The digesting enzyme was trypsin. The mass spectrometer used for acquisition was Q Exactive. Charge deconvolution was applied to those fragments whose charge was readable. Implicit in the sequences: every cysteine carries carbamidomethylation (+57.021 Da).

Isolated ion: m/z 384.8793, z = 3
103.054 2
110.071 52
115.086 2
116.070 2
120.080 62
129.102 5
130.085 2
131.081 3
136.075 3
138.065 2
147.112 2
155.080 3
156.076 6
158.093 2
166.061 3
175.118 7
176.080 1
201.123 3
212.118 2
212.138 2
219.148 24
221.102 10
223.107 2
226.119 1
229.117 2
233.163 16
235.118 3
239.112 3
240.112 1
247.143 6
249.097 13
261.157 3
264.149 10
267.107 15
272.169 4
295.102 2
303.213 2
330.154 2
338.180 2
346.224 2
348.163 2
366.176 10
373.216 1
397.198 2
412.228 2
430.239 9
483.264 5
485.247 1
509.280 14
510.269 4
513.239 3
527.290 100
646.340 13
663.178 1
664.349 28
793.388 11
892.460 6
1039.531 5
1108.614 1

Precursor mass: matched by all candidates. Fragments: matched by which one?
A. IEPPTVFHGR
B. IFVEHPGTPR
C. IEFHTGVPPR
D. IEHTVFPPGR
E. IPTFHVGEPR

(B)
Looking at matched b and y ions, we get 2 for A, 12 for B, 3 for C, 2 for D and 3 for E.

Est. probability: 90%
Annotation: {"110.07": "imm(H)", "120.08": "imm(F)", "155.08": "int. PG", "158.09": "y1-NH3", "175.12": "y1", "201.12": "int. VE-CO", "219.15": "int. FV-CO", "229.12": "int. VE", "233.16": "a2", "235.12": "int. HP", "239.11": "int. EH-CO", "247.14": "int. FV", "249.10": "int. EH-H2O", "261.16": "b2", "264.15": "y5++", "267.11": "int. EH", "272.17": "y2", "348.16": "int. VEH-H2O", "366.18": "int. VEH", "373.22": "y3", "397.20": "y7++", "412.23": "y4-H2O", "430.24": "y4", "509.28": "y5-H2O", "510.27": "y5-NH3", "513.24": "int. FVEH", "527.29": "y5", "646.34": "y6-H2O", "664.35": "y6", "793.39": "y7", "892.46": "y8", "1039.53": "y9"}